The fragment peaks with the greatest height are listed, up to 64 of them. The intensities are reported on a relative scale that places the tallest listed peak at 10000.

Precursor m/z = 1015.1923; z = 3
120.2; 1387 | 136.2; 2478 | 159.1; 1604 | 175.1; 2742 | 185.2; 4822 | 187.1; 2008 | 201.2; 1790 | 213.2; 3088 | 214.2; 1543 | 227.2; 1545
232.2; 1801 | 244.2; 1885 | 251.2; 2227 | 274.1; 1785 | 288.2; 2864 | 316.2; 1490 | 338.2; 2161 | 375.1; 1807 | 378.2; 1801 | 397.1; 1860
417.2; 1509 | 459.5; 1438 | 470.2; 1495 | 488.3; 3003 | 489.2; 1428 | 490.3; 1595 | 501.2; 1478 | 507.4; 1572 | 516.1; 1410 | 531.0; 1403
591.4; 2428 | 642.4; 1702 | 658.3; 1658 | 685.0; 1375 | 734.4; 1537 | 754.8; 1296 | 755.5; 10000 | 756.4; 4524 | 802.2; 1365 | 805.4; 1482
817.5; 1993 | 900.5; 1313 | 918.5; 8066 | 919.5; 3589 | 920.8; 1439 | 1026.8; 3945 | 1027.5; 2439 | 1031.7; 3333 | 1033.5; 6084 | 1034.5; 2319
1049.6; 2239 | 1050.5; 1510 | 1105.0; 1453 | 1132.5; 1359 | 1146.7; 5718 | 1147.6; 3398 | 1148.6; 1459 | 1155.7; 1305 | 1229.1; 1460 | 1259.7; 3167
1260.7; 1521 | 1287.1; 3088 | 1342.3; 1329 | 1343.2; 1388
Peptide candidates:
#1 LHSPVAETTITVDSEGFILDYPGLAERI, probability 99%
Monoisotopic mass: 3042.5550 Da; Intensity explained: 54%; Stretches of unproven order: L1-H2, P4-E7, T9-I10, T11-F17, G23-L24, R27-I28
Annotation:
120.2; 1387 <imm(F)> | 136.2; 2478 <imm(Y)> | 159.1; 1604 <none> | 175.1; 2742 <none> | 185.2; 4822 <none> | 187.1; 2008 <none> | 201.2; 1790 <none> | 213.2; 3088 <none> | 214.2; 1543 <none> | 227.2; 1545 <none>
232.2; 1801 <none> | 244.2; 1885 <none> | 251.2; 2227 <b2> | 274.1; 1785 <none> | 288.2; 2864 <y2> | 316.2; 1490 <none> | 338.2; 2161 <b3> | 375.1; 1807 <none> | 378.2; 1801 <y7^2> | 397.1; 1860 <none>
417.2; 1509 <y3> | 459.5; 1438 <none> | 470.2; 1495 <none> | 488.3; 3003 <y4> | 489.2; 1428 <none> | 490.3; 1595 <none> | 501.2; 1478 <none> | 507.4; 1572 <none> | 516.1; 1410 <none> | 531.0; 1403 <none>
591.4; 2428 <none> | 642.4; 1702 <none> | 658.3; 1658 <y6> | 685.0; 1375 <none> | 734.4; 1537 <b7> | 754.8; 1296 <none> | 755.5; 10000 <y7> | 756.4; 4524 <y7 M+1> | 802.2; 1365 <none> | 805.4; 1482 <none>
817.5; 1993 <b8-H2O> | 900.5; 1313 <y8-H2O> | 918.5; 8066 <y8> | 919.5; 3589 <y8 M+1> | 920.8; 1439 <none> | 1026.8; 3945 <none> | 1027.5; 2439 <none> | 1031.7; 3333 <b10-H2O> | 1033.5; 6084 <y9> | 1034.5; 2319 <y9 M+1>
1049.6; 2239 <b10> | 1050.5; 1510 <b10 M+1> | 1105.0; 1453 <y20^2> | 1132.5; 1359 <none> | 1146.7; 5718 <y10> | 1147.6; 3398 <y10 M+1> | 1148.6; 1459 <none> | 1155.7; 1305 <y21^2> | 1229.1; 1460 <none> | 1259.7; 3167 <y11>
1260.7; 1521 <y11 M+1> | 1287.1; 3088 <none> | 1342.3; 1329 <none> | 1343.2; 1388 <none>

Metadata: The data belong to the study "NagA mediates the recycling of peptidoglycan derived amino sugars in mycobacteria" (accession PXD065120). organism=Mycolicibacterium smegmatis. The sample: material: whole cells; medium: Middlebrook 7H9; time: mid-exponential phase (OD600 0.8); genotype: nagA deletion mutant. Proteolysis was carried out with trypsin. What were the spectra measured on? Orbitrap Fusion. Expect fragment mass errors of up to 0.5 m/z.